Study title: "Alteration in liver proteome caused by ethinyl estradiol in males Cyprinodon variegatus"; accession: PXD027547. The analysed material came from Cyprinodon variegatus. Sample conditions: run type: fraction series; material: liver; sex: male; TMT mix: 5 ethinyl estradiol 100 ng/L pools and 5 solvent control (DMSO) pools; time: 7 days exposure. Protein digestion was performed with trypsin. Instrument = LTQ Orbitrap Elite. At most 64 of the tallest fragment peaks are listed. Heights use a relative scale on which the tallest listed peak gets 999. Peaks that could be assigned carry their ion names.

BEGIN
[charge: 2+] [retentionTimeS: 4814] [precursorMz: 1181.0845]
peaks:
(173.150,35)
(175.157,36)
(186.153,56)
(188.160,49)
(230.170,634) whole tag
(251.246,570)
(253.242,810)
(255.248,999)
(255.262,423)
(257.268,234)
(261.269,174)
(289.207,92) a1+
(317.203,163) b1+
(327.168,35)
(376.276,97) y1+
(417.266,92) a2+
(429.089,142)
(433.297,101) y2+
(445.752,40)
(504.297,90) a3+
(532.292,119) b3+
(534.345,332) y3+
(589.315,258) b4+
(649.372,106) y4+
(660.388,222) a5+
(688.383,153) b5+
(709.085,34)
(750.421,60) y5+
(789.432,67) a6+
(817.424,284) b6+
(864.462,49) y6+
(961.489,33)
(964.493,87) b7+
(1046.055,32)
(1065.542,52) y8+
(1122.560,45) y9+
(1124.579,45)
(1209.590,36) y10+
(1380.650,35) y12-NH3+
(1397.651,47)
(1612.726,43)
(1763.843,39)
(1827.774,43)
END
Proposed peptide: [+229.1629]-SQSGVEFSTSGSNNTDTGK[+229.1629] (prob. 0.99)
PTMs: a TMT 6/10/11-plex tag on the N-terminus and a TMT 6/10/11-plex tag on K19
Calculated monoisotopic mass: 2360.1498 Da
Mass error: +2.0 ppm
Intensity explained: 45%
Bonds covered: 15 of 18
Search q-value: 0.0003
Protein: Non-selective voltage-gated ion channel VDAC3 (A0A3Q2EEF7)
Residues: 74-92
Precursor neutral mass: 2360.154 Da